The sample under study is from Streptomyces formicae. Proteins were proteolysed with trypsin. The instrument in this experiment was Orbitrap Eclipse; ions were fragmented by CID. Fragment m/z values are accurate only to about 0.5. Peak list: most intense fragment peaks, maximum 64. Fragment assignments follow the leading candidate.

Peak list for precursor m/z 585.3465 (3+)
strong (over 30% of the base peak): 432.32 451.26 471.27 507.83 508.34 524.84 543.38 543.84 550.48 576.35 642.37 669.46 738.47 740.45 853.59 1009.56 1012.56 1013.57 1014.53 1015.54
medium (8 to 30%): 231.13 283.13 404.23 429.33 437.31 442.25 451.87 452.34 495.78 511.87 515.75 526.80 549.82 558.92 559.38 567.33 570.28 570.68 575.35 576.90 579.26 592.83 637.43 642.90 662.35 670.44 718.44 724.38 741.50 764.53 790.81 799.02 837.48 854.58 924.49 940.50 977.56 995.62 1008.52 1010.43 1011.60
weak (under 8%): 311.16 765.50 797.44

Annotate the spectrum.
471.27 is y(5), 570.28 is y(6), 669.46 is y(7), 740.45 is y(8), 853.59 is y(9), 495.78 is y(10)^2, 764.53 is b(5), 451.26 is b(6)^2, 1014.53 is b(7), 507.83 is b(7)^2, 543.38 is b(8)^2, 592.83 is b(9)^2, 642.37 is b(10)^2, 790.81 is b(14)^2, 670.44 is y(7) isotope, 741.50 is y(8) isotope, 765.50 is b(5) isotope, 854.58 is y(9) isotope

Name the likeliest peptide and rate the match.
(tmtpro)-TVGTTHLAVVPGAAR
Reliability: 0.99